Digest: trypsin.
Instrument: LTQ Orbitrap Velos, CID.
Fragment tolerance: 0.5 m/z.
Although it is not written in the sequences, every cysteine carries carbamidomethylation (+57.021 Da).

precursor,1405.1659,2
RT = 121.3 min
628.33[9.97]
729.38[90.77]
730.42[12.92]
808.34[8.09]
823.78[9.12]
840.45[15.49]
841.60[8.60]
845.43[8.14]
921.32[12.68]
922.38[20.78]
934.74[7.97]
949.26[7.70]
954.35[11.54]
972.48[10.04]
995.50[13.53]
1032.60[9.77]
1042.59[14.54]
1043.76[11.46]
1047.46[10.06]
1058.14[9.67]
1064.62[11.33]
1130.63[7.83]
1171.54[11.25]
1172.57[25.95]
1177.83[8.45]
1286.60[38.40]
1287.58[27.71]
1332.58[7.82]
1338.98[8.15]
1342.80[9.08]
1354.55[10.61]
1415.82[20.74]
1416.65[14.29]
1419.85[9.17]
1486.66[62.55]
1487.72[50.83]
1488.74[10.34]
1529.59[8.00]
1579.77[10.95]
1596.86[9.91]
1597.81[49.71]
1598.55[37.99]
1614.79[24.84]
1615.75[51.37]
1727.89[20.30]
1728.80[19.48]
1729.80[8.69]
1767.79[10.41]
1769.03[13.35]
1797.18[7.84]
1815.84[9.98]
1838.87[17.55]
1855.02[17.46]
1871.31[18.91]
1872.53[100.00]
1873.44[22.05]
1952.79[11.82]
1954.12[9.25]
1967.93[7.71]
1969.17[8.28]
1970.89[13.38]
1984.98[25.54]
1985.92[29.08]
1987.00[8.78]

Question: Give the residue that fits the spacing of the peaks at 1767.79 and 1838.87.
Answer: Observed difference: 71.08. Matching residue: alanine (A). Residue mass: 71.04.

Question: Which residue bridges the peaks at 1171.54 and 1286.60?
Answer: The interval measures 115.06 and matches aspartate (D), residue mass 115.03.

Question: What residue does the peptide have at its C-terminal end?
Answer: Lysine, i.e. K.

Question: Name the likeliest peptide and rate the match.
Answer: IAFNSYELGSLQAEDEANQPFCAVK[+8.0142] (99%)

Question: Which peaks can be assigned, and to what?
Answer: 729.38 y6; 1486.66 y13; 1487.72 y13 isotope; 1286.60 y11; 1985.92 y18 isotope; 1287.58 y11 isotope; 1984.98 y18; 1614.79 y14; 1727.89 y15; 1728.80 y15 isotope; 1838.87 b17; 840.45 y7-NH3; 1042.59 y9; 995.50 b9; 730.42 y6 isotope; 1952.79 b18; 1043.76 y9 isotope; 1064.62 b10-H2O; 1171.54 y10; 1767.79 b16; 841.60 y7-NH3 isotope; 808.34 b7-NH3; 1967.93 y18-NH3

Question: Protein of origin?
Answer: Protein kinase C delta type (PRKCD, Q05655), residues 7 to 31.

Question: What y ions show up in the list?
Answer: y6, y9, y10, y11, y13, y14, y15 and y18.

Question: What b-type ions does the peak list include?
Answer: b9, b16, b17 and b18.